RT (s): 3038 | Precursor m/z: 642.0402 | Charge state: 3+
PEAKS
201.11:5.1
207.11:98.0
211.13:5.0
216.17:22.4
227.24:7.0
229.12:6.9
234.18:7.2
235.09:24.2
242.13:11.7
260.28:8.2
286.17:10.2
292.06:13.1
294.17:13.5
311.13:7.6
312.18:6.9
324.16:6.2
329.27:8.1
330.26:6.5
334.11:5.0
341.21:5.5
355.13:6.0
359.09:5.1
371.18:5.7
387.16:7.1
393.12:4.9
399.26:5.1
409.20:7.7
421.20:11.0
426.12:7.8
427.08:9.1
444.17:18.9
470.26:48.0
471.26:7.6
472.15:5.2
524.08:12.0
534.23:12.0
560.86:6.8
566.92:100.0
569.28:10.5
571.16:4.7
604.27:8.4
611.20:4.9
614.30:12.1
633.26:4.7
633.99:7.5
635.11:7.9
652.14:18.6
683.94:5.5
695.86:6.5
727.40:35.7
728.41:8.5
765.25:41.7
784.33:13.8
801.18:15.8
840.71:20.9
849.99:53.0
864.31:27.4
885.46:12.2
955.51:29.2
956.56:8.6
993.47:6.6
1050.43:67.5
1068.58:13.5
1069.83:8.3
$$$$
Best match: LLPPLTVTKDEIAEAVSK
P(correct): 90%
Other possibilities: none close
Calculated monoisotopic mass: 1923.0928 Da; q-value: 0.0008; Protein: Acetylornithine aminotransferase (argD, P36839); Position in protein: 355-372; Order not shown by the fragments: T6-I12, A13-V16, S17-K18
Peaks accounted for:
y16^3+: 566.92
y2-H2O: 216.17
y16-H2O^2+: 840.71
b12-H2O^2+: 652.14
y15^2+: 801.18
b5: 534.23
b4: 421.20
y6: 604.27
y2: 234.18
y4-NH3: 387.16
b2: 227.24
y13^2+: 695.86
b3: 324.16

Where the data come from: The sample was obtained from Bacillus subtilis subsp. subtilis NCIB 3610 = ATCC 6051 = DSM 10. Conditions of this sample: strain: NCIB 3610; material: pellicle biofilm cells; time: 32 h. The sample was digested using trypsin. Dissociation method: HCD. The fragment scans are low resolution (about ±0.5 m/z).